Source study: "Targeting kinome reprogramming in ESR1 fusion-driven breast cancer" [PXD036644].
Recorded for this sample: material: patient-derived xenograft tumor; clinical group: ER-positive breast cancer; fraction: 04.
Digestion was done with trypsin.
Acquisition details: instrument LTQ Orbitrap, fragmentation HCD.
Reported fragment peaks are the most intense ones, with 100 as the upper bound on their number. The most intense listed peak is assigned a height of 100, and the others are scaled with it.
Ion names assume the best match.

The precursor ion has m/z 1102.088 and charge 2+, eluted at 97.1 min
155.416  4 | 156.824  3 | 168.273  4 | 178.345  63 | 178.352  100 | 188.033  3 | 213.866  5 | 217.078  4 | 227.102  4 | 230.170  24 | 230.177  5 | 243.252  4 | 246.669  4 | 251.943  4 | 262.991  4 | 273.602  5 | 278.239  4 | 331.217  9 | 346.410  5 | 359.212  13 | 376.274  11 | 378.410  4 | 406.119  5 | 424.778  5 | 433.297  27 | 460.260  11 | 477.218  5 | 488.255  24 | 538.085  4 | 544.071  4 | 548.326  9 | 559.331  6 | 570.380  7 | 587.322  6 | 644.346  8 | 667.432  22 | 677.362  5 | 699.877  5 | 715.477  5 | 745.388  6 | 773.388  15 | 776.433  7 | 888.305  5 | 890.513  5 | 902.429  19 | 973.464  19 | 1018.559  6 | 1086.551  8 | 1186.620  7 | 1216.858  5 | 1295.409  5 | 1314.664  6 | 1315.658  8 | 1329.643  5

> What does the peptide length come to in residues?
It has 16 residues.

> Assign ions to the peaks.
433.297 (y2+), 230.170 (intact tag), 488.255 (b2+), 902.429 (b6+), 973.464 (b7+), 773.388 (b5+), 359.212 (b1+), 376.274 (y1+), 460.260 (a2+), 331.217 (a1+), 548.326 (y3+), 1086.551 (b8+), 644.346 (b4+), 1315.658 (b10+ 13C), 776.433 (y5+), 745.388 (a5+), 1018.559 (y7+), 587.322 (b3+), 559.331 (a3+), 1314.664 (b10+), 677.362 (y4+)

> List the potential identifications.
(tmt)-EEVGEEAIVELVEN(deam)GK(tmt) (firm)

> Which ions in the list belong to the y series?
y1, y2, y3, y4, y5 and y7.

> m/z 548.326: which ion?
The peak at m/z 548.326 belongs to y3+, i.e. the last 3 residues (NGK), charge 1+.

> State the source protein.
Myosin-9 (MYH9, P35579, Homo sapiens), residues 48 to 63; the same sequence is also encoded elsewhere (other genes: 1).